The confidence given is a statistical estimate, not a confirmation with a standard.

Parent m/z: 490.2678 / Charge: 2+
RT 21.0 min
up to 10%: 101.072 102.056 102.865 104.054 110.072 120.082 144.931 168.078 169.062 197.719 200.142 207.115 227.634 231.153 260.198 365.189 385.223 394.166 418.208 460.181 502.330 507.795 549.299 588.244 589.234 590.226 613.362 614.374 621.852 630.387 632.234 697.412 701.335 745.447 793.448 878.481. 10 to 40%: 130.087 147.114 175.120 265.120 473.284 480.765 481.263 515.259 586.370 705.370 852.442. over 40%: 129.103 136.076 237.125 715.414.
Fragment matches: y1 175.120, y4 473.284, y5 586.370, y6 715.414, y7 878.481, b2 265.120, b3 394.166, y3-NH3 385.223, a2 237.125, prec-H2O^2 481.263, E immonium 102.056, Y immonium 136.076
Top hit: TYELANLR
P(correct): 0.99
Elemental formula: C43H70N12O14
Matched intensity: 54%
Backbone bonds with an ion: 5 of 7
Source protein: Elongation factor G (DEACI_2069, A0A8S0VWZ4)
Species: Acididesulfobacillus acetoxydans
Neutral mass: 978.521 Da
Stretches of unproven order: A5-L7

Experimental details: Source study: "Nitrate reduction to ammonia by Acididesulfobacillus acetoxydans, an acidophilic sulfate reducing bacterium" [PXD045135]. This sample is of Acididesulfobacillus acetoxydans origin. Recorded for this sample: strain: DSM 29876; material: cells; medium: anoxic basal medium with glycerol and yeast extract; time: mid-exponential phase; treatment: sulfate as electron acceptor (20 mM sulfate). Proteolysis: trypsin. Spectra were acquired by HCD fragmentation; the instrument was Orbitrap Exploris 480.